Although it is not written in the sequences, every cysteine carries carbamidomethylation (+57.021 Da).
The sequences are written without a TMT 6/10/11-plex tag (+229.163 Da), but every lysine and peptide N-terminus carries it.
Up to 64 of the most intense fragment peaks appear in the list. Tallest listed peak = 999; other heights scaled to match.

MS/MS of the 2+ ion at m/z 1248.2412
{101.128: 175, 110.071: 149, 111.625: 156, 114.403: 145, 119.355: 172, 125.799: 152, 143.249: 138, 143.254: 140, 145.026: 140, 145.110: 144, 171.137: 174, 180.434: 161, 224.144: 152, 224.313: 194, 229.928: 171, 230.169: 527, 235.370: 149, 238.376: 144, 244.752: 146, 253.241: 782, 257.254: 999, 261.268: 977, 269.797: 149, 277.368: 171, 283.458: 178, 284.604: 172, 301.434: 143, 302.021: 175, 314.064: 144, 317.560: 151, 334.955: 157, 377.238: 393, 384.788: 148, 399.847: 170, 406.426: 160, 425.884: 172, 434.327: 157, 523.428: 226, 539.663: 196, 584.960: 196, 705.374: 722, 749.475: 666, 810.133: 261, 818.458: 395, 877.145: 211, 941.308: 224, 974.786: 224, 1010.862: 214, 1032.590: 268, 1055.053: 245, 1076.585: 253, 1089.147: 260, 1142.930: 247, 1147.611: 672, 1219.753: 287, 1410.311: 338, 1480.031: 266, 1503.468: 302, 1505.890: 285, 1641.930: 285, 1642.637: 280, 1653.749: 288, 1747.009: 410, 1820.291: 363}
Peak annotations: {"y(4)": 749.48, "b(1)": 377.24, "b(4)": 705.37, "b(5)": 818.46, "b(7)": 1032.59, "b(8)": 1147.61, "b(11)": 1747.01, "intact tag": 230.17}
Candidate: FVNDLLTDKLEPYLK, 90%
Chemical formula: C109[13C]12H194N21[15N]3O31
Calculated monoisotopic mass: 2494.4655 Da
Matched intensity: 23%
Bonds covered: 6 of 14
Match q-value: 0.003
From protein: Protein disulfide-isomerase (MGAL_10B041861, A0A8B6G1S8)
Location: 338-352
Observed mass: 2494.468 Da
Residues the ladder does not order: V2-D4, L6-T7, K9-E11, P12-K15

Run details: organism=Mytilus galloprovincialis. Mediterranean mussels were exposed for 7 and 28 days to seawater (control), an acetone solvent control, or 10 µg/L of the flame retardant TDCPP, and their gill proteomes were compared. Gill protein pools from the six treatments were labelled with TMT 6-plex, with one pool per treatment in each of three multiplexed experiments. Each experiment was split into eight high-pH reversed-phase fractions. The sample: run type: fraction series; material: gills; mixed conditions: control, solvent control (acetone) and TDCPP 10 µg/L at 7 and 28 days; extract: high pH reversed-phase peptide fraction; fraction: fraction 7. Digestion protease: trypsin. Instrument: LTQ Orbitrap Elite.